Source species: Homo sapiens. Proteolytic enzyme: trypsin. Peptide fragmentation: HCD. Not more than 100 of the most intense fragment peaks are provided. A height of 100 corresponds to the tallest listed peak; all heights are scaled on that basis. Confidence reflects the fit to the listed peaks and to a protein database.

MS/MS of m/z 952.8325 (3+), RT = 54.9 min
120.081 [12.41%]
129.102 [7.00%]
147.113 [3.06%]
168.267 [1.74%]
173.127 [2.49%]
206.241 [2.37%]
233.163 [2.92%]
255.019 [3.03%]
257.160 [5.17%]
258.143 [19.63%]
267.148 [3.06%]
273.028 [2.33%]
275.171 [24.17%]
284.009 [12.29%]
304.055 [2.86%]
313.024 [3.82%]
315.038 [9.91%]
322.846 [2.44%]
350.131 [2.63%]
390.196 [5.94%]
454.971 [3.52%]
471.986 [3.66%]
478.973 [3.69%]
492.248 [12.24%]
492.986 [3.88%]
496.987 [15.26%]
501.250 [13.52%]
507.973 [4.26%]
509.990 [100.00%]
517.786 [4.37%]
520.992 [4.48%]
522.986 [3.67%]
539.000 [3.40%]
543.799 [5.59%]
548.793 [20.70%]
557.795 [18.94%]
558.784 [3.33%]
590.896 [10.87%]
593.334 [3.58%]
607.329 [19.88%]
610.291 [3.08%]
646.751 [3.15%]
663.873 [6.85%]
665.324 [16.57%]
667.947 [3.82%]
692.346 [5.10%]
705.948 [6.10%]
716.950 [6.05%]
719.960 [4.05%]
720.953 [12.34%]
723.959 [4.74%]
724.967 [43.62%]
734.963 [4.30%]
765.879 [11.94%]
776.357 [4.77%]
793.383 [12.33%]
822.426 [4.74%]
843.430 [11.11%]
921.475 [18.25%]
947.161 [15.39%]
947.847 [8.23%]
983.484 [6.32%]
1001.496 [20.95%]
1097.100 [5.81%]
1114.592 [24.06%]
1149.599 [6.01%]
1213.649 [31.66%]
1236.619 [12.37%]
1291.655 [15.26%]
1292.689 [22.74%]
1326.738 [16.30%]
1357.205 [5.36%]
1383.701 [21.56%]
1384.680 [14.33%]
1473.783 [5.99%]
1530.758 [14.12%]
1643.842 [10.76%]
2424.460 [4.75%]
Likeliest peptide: TVLRGNSDGTLVLFFSDLKQFQDQK (confidence 99%)
PTMs: none | Formula: C128H202N34O40 | Monoisotopic mass: 2855.4818 Da | Precursor error: -2.1 ppm | From protein: 2'-5'-oligoadenylate synthase 2 (OAS2, P29728) | Protein positions: 67-91 | Order not fixed by the main ion series: T1-D8, G9-T10, F21-Q22
Explained peaks: b(12) 1213.649 | y(2) 275.171 | b(11) 1114.592 | y(11) 1383.701 | b(10) 1001.496 | b(11)-H2O++ 548.793 | b(12)++ 607.329 | y(2)-NH3 258.143 | b(11)++ 557.795 | y(7) 921.475 | y(5) 665.324 | b(13) 1326.738 | parent-NH3+++ 947.161 | b(23)++ 1291.655 | y(12) 1530.758 | b(10)++ 501.250 | imm(F) 120.081 | y(10) 1236.619 | y(6) 793.383 | b(10)-H2O++ 492.248 | y(12)++ 765.879 | b(8) 843.430 | y(13) 1643.842 | y(1)-H2O 129.102 | b(13)++ 663.873 | b(10)-H2O 983.484 | y(9) 1149.599 | b(14) 1473.783 | y(3) 390.196 | y(2)-H2O 257.160 | y(11)++ 692.346 | y(6)-NH3 776.357 | y(13)++ 822.426 | y(8)++ 517.786 | y(10)-NH3++ 610.291 | y(1) 147.113 | FSD internal 350.131 | a(2) 173.127